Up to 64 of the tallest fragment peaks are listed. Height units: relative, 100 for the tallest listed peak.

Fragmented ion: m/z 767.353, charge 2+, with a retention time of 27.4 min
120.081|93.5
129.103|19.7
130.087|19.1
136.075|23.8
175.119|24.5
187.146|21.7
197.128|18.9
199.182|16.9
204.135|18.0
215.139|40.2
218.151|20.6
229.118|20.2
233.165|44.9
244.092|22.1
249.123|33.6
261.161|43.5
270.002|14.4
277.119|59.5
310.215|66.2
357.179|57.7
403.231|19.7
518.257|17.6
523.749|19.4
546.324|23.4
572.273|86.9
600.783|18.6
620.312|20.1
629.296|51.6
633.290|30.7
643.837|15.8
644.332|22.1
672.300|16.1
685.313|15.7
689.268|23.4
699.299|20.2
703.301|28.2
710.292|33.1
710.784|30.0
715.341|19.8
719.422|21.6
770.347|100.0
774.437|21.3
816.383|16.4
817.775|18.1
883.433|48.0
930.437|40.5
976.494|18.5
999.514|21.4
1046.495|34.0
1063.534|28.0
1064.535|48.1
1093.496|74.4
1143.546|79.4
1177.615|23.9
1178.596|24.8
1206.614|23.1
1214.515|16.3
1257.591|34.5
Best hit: FENPYLHDDVER [secure, 99%]
Formula: C68H96N18O23
Calculated mass: 1532.6896 Da
Cleavages seen: 9 of 11
Observed mass: 1532.691 Da
Annotation: 120.081 [immonium F], 136.075 [immonium Y], 175.119 [y1], 229.118 [internal VE], 244.092 [internal EN], 249.123 [a2], 277.119 [b2], 403.231 [y3], 518.257 [y4], 523.749 [y8 2+], 572.273 [y9 2+], 629.296 [y10 2+], 633.290 [y5], 685.313 [y11-NH3 2+], 770.347 [y6], 883.433 [y7], 1046.495 [y8], 1143.546 [y9], 1257.591 [y10]

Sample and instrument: Digestion: trypsin. Instrument: LTQ Orbitrap Elite (fragmentation by HCD).